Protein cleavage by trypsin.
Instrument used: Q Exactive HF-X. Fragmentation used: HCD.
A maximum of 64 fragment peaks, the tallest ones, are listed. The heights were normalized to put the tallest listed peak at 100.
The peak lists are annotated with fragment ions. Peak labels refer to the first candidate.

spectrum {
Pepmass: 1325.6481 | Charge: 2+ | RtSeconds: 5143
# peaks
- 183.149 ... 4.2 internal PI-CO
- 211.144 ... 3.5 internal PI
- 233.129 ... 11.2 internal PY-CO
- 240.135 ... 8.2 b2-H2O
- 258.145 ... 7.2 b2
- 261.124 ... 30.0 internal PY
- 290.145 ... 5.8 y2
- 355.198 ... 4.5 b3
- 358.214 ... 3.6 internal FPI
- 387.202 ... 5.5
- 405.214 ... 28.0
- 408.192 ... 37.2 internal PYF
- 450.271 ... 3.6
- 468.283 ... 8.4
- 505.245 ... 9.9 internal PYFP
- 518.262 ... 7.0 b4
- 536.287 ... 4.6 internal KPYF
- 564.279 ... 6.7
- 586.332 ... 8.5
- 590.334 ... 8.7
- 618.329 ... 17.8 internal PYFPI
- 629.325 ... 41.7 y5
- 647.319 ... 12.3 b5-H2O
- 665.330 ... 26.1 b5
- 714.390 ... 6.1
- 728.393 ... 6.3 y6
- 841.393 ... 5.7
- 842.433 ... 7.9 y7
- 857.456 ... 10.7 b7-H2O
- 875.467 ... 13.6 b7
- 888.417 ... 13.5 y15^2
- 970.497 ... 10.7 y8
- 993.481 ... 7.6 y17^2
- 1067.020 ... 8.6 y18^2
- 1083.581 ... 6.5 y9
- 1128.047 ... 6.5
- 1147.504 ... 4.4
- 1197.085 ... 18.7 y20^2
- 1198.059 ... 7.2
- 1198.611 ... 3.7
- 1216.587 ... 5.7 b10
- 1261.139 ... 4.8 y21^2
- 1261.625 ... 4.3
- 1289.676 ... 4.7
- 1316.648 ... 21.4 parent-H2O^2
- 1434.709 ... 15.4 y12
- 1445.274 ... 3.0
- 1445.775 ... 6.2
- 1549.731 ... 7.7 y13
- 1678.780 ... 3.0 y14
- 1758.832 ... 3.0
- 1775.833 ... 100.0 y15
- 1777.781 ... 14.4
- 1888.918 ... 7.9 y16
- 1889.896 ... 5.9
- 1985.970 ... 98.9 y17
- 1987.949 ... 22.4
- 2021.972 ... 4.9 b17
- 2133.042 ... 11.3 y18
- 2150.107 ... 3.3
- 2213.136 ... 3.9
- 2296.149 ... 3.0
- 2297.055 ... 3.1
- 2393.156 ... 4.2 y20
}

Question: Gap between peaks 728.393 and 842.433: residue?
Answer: It works out to 114.040, which fits asparagine (N) (residue mass 114.043).

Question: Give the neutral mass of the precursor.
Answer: Mass (neutral) 2649.282 Da, computed as (m/z − 1.00728) × 2.

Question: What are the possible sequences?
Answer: EKPYFPIPEDCTFIQNVPLEDR, 0.99

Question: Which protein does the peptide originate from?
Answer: Heterogeneous nuclear ribonucleoprotein U (Hnrnpu, Q8VEK3), residues 439 to 460.

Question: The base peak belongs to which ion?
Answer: m/z 1775.833 is labelled y15, which refers to the last 15 residues (PEDCTFIQNVPLEDR), charge 1+.

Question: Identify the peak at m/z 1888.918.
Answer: The peak at m/z 1888.918 belongs to y16, i.e. the last 16 residues (IPEDCTFIQNVPLEDR), charge 1+.